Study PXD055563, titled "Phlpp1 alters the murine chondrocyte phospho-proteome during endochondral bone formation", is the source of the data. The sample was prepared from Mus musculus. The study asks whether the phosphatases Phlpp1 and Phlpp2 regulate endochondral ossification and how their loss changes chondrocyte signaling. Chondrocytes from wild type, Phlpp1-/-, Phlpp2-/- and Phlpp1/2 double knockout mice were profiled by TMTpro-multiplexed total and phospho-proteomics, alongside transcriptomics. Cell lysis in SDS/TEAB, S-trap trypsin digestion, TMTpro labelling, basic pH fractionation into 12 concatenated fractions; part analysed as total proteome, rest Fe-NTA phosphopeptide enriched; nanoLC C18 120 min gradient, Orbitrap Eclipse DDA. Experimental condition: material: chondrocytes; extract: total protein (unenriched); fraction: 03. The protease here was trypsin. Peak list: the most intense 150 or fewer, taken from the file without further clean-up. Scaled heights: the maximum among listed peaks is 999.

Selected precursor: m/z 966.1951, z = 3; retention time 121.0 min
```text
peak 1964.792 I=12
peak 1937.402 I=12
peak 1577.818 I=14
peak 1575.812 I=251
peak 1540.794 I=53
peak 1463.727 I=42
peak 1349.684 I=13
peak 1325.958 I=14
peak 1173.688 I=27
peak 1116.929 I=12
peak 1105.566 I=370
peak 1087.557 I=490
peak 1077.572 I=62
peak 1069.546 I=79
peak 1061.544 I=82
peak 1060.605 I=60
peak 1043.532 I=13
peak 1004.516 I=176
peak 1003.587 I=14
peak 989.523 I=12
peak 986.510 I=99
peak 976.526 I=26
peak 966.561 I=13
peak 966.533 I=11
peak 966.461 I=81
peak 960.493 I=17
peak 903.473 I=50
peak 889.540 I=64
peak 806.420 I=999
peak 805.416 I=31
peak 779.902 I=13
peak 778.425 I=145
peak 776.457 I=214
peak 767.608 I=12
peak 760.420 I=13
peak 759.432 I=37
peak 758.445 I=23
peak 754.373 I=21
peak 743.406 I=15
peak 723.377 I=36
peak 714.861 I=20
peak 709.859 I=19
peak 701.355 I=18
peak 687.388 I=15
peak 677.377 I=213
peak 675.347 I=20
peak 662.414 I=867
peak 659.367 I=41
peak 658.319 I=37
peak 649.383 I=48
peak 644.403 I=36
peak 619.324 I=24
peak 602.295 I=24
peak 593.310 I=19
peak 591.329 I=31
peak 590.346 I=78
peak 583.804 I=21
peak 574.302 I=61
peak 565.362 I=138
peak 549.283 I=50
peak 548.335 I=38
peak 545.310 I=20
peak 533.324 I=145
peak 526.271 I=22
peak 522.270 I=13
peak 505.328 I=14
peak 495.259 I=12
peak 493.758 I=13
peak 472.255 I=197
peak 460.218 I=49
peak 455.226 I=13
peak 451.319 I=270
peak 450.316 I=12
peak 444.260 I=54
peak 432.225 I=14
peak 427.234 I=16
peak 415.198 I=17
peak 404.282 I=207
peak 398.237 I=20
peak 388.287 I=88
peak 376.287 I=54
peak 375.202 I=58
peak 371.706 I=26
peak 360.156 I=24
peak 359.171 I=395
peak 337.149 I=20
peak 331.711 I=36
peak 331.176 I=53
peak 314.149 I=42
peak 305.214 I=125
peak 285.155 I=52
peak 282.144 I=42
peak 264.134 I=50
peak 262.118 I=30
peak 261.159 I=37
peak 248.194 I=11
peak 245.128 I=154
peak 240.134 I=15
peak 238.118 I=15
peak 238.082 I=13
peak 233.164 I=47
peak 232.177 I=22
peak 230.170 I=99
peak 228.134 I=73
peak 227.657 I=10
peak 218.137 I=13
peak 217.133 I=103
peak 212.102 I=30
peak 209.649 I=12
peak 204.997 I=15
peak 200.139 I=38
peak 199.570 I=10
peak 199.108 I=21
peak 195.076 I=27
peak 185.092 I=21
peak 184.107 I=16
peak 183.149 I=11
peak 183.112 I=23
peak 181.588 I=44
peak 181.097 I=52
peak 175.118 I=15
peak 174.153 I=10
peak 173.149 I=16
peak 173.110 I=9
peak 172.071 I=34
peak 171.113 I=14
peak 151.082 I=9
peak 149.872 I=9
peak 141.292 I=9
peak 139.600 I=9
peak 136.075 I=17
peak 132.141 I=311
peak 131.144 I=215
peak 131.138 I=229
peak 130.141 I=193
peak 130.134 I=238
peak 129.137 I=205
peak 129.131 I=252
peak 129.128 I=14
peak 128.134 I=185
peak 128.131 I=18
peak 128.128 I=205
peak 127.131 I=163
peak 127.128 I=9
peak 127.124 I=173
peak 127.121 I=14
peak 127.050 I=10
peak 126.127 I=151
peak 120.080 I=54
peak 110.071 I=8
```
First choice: [TMTpro]-VEGSEPTTPFNLFIGNLNPNK[TMTpro]
Match confidence: near certain, 99%
Calculated mass: 2895.5628 Da
Error: +0.2 ppm
Share of listed intensity explained: 82%
Backbone bonds with an ion: 18 of 20
From protein: Nucleolin (Ncl, P09405)
Residues: 300-320
Taxon: Mus musculus
Fragment ions: 120.080 (imm. F); 126.127 (reporter ion); 127.121 (reporter ion); 127.124 (reporter ion); 127.128 (reporter ion); 127.131 (reporter ion); 128.128 (reporter ion); 128.131 (reporter ion); 128.134 (reporter ion); 129.128 (reporter ion); 129.131 (reporter ion); 129.137 (reporter ion); 130.134 (reporter ion); 130.141 (reporter ion); 131.138 (reporter ion); 131.144 (reporter ion); 132.141 (reporter ion); 171.113 (internal IG); 172.071 (internal GN); 181.097 (internal PT-18); 184.107 (internal NP-28); 199.108 (internal PT); 200.139 (internal NL-28); 212.102 (internal NP); 217.133 (internal PF-28); 218.137 (internal PF-28+i); 228.134 (internal NL); 233.164 (internal LF-28); 245.128 (internal PF); 261.159 (internal LF); 262.118 (internal FN); 285.155 (internal IGN); 305.214 (intact tag); 331.711 (y3(2+)); 359.171 (internal PFN); 375.202 (internal FNL); 376.287 (a1); 398.237 (internal IGNL); 404.282 (b1); 432.225 (internal FIGN); 451.319 (y1); 460.218 (internal TPFN); 472.255 (internal PFNL); 505.328 (a2); 522.270 (internal FNLF); 533.324 (b2); 548.335 (y2-17); 565.362 (y2); 590.346 (b3); 619.324 (internal PFNLF); 644.403 (y3-18); 649.383 (a4); 658.319 (internal PTTPFN); 659.367 (b4-18); 662.414 (y3); 677.377 (b4); 758.445 (y4-18); 759.432 (y4-17); 776.457 (y4); 778.425 (a5); 806.420 (b5); 889.540 (y5); 903.473 (b6); 976.526 (a7); 986.510 (b7-18); 1003.587 (y6); 1004.516 (b7); 1060.605 (y7); 1077.572 (a8); 1087.557 (b8-18); 1105.566 (b8); 1173.688 (y8); 1349.684 (b10); 1463.727 (b11)